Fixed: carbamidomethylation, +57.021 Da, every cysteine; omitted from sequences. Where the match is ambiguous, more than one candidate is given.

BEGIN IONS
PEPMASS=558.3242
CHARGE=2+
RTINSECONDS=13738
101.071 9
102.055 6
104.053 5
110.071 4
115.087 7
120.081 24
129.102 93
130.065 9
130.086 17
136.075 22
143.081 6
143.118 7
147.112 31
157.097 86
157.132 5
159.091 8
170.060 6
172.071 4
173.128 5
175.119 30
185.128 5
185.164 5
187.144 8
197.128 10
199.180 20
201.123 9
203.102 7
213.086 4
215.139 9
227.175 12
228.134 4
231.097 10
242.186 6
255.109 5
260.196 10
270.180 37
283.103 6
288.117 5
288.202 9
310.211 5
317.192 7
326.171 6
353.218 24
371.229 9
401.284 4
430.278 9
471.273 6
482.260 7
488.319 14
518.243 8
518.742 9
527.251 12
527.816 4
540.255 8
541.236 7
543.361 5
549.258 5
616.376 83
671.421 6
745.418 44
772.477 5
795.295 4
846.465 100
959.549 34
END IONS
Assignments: 175.119 [y1]; 288.202 [y2]; 401.284 [y3]; 488.319 [y4]; 616.376 [y6]; 745.418 [y7]; 846.465 [y8]; 959.549 [y9]; 157.097 [b1]; 270.180 [b2]; 371.229 [b3]; 471.273 [y9-H2O²⁺]; 353.218 [b3-H2O]; 482.260 [b4-H2O]; 129.102 [a1]; 242.186 [a2]; 173.128 [int SI-CO]; 187.144 [int IT-CO]; 197.128 [int IT-H2O]; 199.180 [int IL-CO]; 201.123 [int SI]; 203.102 [int TE-CO]; 213.086 [int TE-H2O]; 215.139 [int IT]; 227.175 [int IL]; 231.097 [int TE]; 288.117 [int TEG]; 102.055 [imm(E)]
Candidates:
1. (carb)-IITEGASILR (prob. 99%)
Chemical formula: C48H86N14O16
Calculated mass: 1114.6346 Da
Explained intensity: 70%
Source protein: Protein phosphatase 3 catalytic subunit alpha (PPP3CA, Q08209)
Residues: 64-73
Neutral mass: 1114.634 Da

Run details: The sample was sourced from Homo sapiens. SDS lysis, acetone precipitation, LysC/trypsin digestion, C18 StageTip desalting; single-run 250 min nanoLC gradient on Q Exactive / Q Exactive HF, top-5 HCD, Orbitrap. The sample: material: cell line; strain: 59M. The proteins had been digested by trypsin. The spectra were recorded with HCD fragmentation.